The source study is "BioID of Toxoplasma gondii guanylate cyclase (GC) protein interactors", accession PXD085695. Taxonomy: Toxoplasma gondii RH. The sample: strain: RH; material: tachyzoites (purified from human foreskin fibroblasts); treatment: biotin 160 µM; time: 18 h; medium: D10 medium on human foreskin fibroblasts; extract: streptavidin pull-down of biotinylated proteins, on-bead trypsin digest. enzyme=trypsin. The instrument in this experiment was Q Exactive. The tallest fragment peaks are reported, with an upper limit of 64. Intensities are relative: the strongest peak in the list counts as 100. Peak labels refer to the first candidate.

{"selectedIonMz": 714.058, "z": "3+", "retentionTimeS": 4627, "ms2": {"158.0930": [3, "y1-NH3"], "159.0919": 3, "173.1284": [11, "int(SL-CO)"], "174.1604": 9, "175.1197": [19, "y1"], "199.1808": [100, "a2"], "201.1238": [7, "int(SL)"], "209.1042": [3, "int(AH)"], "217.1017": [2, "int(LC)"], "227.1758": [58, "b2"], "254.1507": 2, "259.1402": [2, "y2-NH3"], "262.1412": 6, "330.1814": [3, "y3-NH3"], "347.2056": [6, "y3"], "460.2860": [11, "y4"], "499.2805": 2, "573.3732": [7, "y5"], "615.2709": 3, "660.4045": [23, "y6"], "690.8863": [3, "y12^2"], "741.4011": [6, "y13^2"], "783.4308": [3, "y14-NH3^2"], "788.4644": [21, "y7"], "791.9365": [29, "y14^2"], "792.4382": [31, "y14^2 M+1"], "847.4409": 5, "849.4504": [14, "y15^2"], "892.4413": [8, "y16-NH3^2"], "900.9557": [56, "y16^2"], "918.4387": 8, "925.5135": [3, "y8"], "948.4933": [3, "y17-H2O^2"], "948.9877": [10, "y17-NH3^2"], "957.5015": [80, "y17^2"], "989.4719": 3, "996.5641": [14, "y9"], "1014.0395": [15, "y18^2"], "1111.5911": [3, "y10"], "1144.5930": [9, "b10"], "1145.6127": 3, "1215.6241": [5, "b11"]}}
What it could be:
  LLLCDTTLRDAHQSLLATR | 0.99
PTMs: none
Calculated mass: 2139.1470 Da
Share of listed intensity explained: 93%
Cleavages seen: 16 of 18
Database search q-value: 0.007
Species: Toxoplasma gondii
Precursor neutral mass: 2139.152 Da
Residues whose order the peaks leave open: L8-R9, A17-T18